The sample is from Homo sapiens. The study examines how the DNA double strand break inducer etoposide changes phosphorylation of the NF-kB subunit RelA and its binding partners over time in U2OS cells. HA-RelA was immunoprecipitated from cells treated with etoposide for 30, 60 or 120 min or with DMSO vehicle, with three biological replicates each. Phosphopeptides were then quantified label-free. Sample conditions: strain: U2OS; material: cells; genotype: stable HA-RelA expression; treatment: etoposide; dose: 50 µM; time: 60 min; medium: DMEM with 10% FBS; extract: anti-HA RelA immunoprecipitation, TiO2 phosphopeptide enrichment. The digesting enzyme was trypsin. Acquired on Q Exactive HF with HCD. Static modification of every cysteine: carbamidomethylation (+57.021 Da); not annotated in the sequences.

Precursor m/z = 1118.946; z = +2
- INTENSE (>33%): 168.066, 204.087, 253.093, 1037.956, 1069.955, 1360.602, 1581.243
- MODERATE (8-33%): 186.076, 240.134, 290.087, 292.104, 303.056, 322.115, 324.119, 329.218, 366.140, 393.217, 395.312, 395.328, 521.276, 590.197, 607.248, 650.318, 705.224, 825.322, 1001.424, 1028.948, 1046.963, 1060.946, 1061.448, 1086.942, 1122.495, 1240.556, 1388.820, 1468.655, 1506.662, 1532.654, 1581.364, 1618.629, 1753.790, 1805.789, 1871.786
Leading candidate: HDS(ph)GLDSMKDEEYEQM(ox)VK
Probability correct: 99%
Runners-up: none
Modified residues: phosphorylation on S3 and oxidation on M16 | Chemical formula: C88H138N23O39PS2 | Calculated monoisotopic mass: 2235.8701 Da | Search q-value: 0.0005 | From protein: NF-kappa-B inhibitor alpha (NFKBIA, P25963) | Position in protein: 30-47 | Protein's organism: Homo sapiens | Stretches of unproven order: H1-D2, S3-L5, S7-Y13, M16-K18
Explained peaks:
y3	393.217
y4	521.276
y5	650.318
y12	1532.654
b2	253.093
b5	590.197
b6	705.224
y3-CH4SO	329.218
y9-CH4SO	1122.495
y12-CH4SO	1468.655
y15-CH4SO	1753.790
y17-H3PO4(2+)	1001.424
b3-H3PO4	322.115
b6-H3PO4	607.248
b8-H3PO4	825.322
b14-H3PO4	1618.629
prec-H3PO4(2+)	1069.955
prec-CH4SO(2+)	1086.942